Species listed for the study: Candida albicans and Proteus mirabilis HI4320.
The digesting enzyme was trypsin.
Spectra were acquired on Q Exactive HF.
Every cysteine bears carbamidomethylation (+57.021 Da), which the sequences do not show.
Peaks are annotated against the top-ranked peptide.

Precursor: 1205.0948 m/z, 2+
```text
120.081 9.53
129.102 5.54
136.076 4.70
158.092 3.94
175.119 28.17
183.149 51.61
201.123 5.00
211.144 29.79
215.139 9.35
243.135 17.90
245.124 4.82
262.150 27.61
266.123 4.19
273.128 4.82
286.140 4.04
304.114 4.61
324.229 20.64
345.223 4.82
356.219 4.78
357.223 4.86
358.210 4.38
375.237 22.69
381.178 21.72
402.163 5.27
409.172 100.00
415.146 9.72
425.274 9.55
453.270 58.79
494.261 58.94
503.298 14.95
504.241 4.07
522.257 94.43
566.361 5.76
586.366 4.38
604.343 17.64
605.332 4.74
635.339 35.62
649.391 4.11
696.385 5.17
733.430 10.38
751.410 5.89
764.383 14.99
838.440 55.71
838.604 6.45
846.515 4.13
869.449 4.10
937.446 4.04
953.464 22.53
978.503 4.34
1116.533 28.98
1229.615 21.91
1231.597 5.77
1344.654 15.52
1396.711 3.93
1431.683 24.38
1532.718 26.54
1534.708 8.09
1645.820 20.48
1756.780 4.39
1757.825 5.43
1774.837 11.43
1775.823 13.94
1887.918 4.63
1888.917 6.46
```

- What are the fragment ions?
  y1 (175.119) | y2 (262.150) | y3 (375.237) | y4 (503.298) | y5 (604.343) | y6 (751.410) | y7 (838.440) | y8 (953.464) | y9 (1116.533) | y10 (1229.615) | y11 (1344.654) | y12 (1431.683) | y13 (1532.718) | y14 (1645.820) | y15 (1774.837) | y16 (1887.918) | b4 (409.172) | b5 (522.257) | b6 (635.339) | b7 (764.383) | b9 (978.503) | y1-17 (158.092) | y2-17 (245.124) | y3-18 (357.223) | y3-17 (358.210) | y15-17 (1757.825) | b5-18 (504.241) | b17-18 (1888.917) | a4 (381.178) | a5 (494.261) | internal-PL-28 (183.149) | internal-LS (201.123) | internal-PL (211.144) | internal-LT (215.139) | internal-LE (243.135) | internal-TSD (304.114) | internal-PLL (324.229) | internal-LLE (356.219) | internal-PLLE (453.270) | Imm-F (120.081) | Imm-Y (136.076)

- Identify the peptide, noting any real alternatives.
  1. [Gln->pyro-Glu]-QEAPLLELTSDIYDSFTQLSR: 98%

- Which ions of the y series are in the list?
  y1, y2, y3, y4, y5, y6, y7, y8, y9, y10, y11, y12, y13, y14, y15 and y16.

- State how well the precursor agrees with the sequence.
  The calculated m/z equals 1205.0946; accordingly, the error equals +0.1 ppm.

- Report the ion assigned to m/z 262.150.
  Ion: y2. m/z: 262.150. Corresponds to the last 2 residues (SR), charge 1+.

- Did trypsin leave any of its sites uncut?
  Zero missed sites.